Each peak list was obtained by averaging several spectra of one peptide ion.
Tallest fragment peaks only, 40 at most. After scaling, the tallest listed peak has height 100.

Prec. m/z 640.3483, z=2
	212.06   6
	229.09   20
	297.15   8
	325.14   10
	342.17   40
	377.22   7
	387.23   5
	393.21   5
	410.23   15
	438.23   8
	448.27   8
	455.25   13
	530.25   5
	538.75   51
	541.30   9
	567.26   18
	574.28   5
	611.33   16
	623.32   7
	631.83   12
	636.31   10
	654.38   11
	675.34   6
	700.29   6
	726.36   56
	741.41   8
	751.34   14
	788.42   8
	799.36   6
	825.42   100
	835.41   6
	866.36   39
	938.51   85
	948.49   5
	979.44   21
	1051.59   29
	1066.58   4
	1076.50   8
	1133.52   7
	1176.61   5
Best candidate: NNLLVDYTLSK (prob. 99%)
Monoisotopic mass: 1278.6820 Da | Matched intensity: 57%
Fragment annotation:
	212.06   6 <b2-NH3>
	229.09   20 <b2>
	297.15   8 <unknown>
	325.14   10 <b3-NH3>
	342.17   40 <b3>
	377.22   7 <unknown>
	387.23   5 <unknown>
	393.21   5 <unknown>
	410.23   15 <unknown>
	438.23   8 <b4-NH3>
	448.27   8 <y4>
	455.25   13 <b4>
	530.25   5 <unknown>
	538.75   51 <unknown>
	541.30   9 <unknown>
	567.26   18 <unknown>
	574.28   5 <unknown>
	611.33   16 <y5>
	623.32   7 <unknown>
	631.83   12 <p-NH3++>
	636.31   10 <unknown>
	654.38   11 <unknown>
	675.34   6 <unknown>
	700.29   6 <unknown>
	726.36   56 <y6>
	741.41   8 <unknown>
	751.34   14 <unknown>
	788.42   8 <unknown>
	799.36   6 <unknown>
	825.42   100 <y7>
	835.41   6 <unknown>
	866.36   39 <unknown>
	938.51   85 <y8>
	948.49   5 <unknown>
	979.44   21 <unknown>
	1051.59   29 <y9>
	1066.58   4 <unknown>
	1076.50   8 <unknown>
	1133.52   7 <unknown>
	1176.61   5 <unknown>

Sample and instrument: Source organism: Zea mays. Fragmentation type: CID.